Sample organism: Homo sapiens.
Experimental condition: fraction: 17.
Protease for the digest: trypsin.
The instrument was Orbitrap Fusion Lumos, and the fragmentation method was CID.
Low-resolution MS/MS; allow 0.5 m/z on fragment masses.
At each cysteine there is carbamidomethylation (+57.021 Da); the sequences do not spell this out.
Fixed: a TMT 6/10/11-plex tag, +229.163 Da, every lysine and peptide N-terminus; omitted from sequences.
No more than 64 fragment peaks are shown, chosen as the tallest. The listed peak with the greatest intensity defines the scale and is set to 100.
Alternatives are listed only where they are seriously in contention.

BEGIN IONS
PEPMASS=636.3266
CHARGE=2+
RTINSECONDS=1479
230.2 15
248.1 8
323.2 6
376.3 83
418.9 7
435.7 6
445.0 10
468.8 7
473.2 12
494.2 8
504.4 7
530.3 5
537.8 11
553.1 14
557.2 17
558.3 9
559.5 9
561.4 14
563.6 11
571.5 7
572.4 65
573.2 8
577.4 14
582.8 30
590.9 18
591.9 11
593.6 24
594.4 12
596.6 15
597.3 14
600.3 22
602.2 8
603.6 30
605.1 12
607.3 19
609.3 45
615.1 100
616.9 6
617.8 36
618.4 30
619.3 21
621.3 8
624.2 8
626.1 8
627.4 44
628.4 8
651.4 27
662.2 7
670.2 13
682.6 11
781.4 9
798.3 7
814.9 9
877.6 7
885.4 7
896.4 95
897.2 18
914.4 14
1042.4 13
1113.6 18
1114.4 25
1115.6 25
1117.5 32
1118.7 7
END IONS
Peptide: GGNYCDK 0.75; else another sequence or form 0.25
Measured neutral mass: 1270.639 Da
Marked peaks:
896.4: b_6
376.3: y_1
627.4: parent-H2O^2
651.4: y_3
897.2: b_6 M+1
781.4: b_5
621.3: b_4